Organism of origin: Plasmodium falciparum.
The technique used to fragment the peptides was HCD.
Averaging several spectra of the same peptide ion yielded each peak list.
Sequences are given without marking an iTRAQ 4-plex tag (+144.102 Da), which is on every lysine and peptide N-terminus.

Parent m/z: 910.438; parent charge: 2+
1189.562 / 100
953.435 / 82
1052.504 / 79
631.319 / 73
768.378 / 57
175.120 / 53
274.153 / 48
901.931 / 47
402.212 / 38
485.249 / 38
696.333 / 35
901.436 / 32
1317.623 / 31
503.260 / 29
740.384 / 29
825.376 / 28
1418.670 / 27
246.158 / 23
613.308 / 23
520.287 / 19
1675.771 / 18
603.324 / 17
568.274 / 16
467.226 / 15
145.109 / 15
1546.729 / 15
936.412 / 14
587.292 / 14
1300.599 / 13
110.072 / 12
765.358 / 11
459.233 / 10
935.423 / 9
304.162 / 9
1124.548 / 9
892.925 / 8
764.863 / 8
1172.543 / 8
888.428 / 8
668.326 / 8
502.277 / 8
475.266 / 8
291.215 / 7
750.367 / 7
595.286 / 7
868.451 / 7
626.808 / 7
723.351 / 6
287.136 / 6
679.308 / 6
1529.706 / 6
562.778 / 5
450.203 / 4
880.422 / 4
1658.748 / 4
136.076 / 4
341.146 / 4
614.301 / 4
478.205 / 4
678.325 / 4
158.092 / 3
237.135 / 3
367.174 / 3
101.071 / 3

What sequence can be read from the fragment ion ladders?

Precursor (2+) at m/z 910.438: neutral mass 1818.861 Da.

y ions in order from the C-terminus, measured from water plus a proton (19.018):
y1 175.120: +156.102 = R
y2 304.162: +129.042 = E
y3 467.226: +163.064 = Y
y4 568.274: +101.048 = T
y5 696.333: +128.059 = Q
y6 825.376: +129.043 = E
y7 953.435: +128.059 = Q
y8 1052.504: +99.069 = V
y9 1189.562: +137.058 = H
y10 1317.623: +128.061 = Q
y11 1418.670: +101.047 = T
y12 1546.729: +128.059 = Q
Last y ion to whole peptide (MH+): 273.14 = E with the terminal +144.10

Beginning at a proton (1.007), read the b ions from the N-terminus:
b1 274.153: +273.146 = E with the terminal +144.10
b2 402.212: +128.059 = Q
b3 503.260: +101.048 = T
b4 631.319: +128.059 = Q
b5 768.378: +137.059 = H
b(n) 1124.548: +356.170 = a stretch of undetermined residues

The sequence assigned to this spectrum is EQTQHVQEQTYER, and its computed mass is 1818.862 Da.

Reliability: 99%
Assigned peaks: 101.071 immonium Q, 110.072 immonium H, 136.076 immonium Y, 145.109 whole tag, 158.092 y1-NH3, 175.120 y1, 237.135 int(HV), 246.158 a1, 274.153 b1, 287.136 y2-NH3, 304.162 y2, 367.174 int(TQH), 402.212 b2, 450.203 y3-NH3, 467.226 y3, 475.266 a3, 485.249 b3-H2O, 503.260 b3, 562.778 b8++, 568.274 y4, 595.286 y9++, 603.324 a4, 613.308 b4-H2O, 626.808 b9++, 631.319 b4, 668.326 b10-H2O++, 678.325 y5-H2O, 679.308 y5-NH3, 696.333 y5, 740.384 a5, 750.367 b5-H2O, 764.863 y12-H2O++, 765.358 y12-NH3++, 768.378 b5, 825.376 y6, 901.436 precursor-H2O++, 901.931 precursor-NH3++, 935.423 y7-H2O, 936.412 y7-NH3, 953.435 y7, 1052.504 y8, 1124.548 b8, 1172.543 y9-NH3, 1189.562 y9, 1300.599 y10-NH3, 1317.623 y10, 1418.670 y11, 1529.706 y12-NH3, 1546.729 y12